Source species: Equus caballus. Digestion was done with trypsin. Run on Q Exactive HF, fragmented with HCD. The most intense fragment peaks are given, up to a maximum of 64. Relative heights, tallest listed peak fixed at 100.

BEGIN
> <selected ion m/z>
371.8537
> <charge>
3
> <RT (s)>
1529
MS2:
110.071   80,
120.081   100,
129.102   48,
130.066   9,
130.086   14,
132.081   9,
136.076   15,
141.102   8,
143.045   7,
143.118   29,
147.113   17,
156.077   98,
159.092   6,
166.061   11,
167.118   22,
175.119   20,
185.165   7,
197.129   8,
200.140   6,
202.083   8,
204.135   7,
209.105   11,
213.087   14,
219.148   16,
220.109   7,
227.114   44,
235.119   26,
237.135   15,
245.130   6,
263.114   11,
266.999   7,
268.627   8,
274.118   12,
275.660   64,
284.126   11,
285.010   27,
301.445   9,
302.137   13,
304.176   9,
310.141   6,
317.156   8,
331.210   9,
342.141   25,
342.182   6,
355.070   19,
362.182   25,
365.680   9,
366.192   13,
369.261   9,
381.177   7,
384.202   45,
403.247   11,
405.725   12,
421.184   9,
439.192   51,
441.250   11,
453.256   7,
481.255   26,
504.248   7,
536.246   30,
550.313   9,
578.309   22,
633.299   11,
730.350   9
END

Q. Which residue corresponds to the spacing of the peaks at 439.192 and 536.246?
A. A residue mass of 97.053, that of proline (P), matches the observed gap of 97.054.

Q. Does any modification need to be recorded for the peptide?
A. Yes, as follows: deamidation on N8.

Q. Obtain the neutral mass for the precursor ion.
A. Multiplying (m/z − 1.00728) by 3 gives a neutral mass of 1112.539 Da.

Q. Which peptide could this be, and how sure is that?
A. FVHPPPPN[Deamidated]AH
Confidence in the match: very strong

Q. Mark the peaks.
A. imm(H) at 110.071; imm(F) at 120.081; y1 at 156.077; y2-18 at 209.105; int PN[Deamidated] at 213.087; a2 at 219.148; y2 at 227.114; int HP at 235.119; int VH at 237.135; y5^2 at 268.627; int PN[Deamidated]A at 284.126; int PPN[Deamidated] at 310.141; y6^2 at 317.156; y3 at 342.141; y7^2 at 365.680; b3-18 at 366.192; int PPN[Deamidated]A at 381.177; b3 at 384.202; y4-18 at 421.184; y4 at 439.192; b4 at 481.255; int PPPPN[Deamidated] at 504.248; y5 at 536.246; a5 at 550.313; b5 at 578.309; y6 at 633.299; y7 at 730.350